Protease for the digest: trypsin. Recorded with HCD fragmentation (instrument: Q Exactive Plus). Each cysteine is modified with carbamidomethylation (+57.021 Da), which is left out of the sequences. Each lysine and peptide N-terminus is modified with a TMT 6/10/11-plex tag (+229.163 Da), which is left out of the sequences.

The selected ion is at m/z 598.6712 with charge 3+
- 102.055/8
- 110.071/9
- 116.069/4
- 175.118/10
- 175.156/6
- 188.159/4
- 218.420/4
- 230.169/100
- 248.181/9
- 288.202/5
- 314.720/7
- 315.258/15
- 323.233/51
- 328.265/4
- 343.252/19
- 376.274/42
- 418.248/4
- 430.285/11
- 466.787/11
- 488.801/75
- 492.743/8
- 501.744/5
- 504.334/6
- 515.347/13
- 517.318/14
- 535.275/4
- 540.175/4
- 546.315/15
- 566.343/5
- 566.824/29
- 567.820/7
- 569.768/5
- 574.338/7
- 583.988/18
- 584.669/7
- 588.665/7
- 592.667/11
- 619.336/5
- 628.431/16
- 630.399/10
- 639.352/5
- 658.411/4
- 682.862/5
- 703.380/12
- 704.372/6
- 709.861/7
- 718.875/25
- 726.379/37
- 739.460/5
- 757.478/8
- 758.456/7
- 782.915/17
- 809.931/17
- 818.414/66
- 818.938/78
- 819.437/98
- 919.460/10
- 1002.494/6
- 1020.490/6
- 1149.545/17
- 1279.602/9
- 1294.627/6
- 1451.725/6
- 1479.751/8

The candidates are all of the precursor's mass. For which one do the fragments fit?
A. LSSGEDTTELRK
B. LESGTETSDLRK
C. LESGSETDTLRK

The answer is A. How many b and y ions does each candidate match? 17 for A, 7 for B and 9 for C.

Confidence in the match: firm
Peak identities:
E immonium	102.055
cleaved tag	230.169
y3-NH3 2+	314.720
a1	315.258
y3 2+	323.233
b1	343.252
y1	376.274
b2	430.285
y6 2+	488.801
y2-NH3	515.347
b3	517.318
y7 2+	546.315
b4	574.338
parent-H2O 3+	592.667
y3-NH3	628.431
y9 2+	639.352
y10 2+	682.862
b5	703.380
b11 2+	709.861
y11 2+	726.379
y4-NH3	757.478
b6	818.414
b7	919.460
b8-H2O	1002.494
b8	1020.490
b9	1149.545